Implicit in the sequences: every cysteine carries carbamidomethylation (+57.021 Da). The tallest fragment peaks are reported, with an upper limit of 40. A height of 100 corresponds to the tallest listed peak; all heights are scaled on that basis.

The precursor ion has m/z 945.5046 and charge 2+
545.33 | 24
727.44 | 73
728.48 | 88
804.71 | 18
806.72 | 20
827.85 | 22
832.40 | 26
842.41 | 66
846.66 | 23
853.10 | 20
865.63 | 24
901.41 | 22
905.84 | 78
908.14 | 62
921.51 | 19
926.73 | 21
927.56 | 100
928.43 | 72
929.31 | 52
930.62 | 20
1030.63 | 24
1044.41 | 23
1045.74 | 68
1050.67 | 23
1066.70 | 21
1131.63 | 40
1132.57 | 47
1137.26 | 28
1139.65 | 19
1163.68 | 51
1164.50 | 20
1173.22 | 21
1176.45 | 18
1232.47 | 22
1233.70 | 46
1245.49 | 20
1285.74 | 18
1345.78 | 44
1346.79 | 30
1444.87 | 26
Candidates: {"ANLFVLTSTTDPNDLLR": "99%"}
PTMs: none; Calculated monoisotopic mass: 1888.9894 Da; Intensity explained: 35%; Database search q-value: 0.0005; Source protein: MACPF domain-containing protein (KP509_09G095600, A0A8T2U4W3); Precursor neutral mass: 1888.995 Da
What each peak is:
y6: 727.44
y7: 842.41
y9: 1044.41
y10: 1131.63
y11: 1232.47
y12: 1345.78
y13: 1444.87
y15 2+: 853.10
b5: 545.33
b8: 846.66
b11: 1163.68
b9-NH3: 930.62
b10-H2O: 1030.63
b11 M+1: 1164.50
y12 M+1: 1346.79

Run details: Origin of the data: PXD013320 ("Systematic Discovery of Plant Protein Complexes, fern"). Organism(s): Ceratopteris richardii. Conditions of this sample: run type: fraction series; material: frond extract; extract: native extract, size exclusion chromatography. The protease here was trypsin. Recorded on Orbitrap Fusion. The fragment scans are low resolution (about ±0.5 m/z).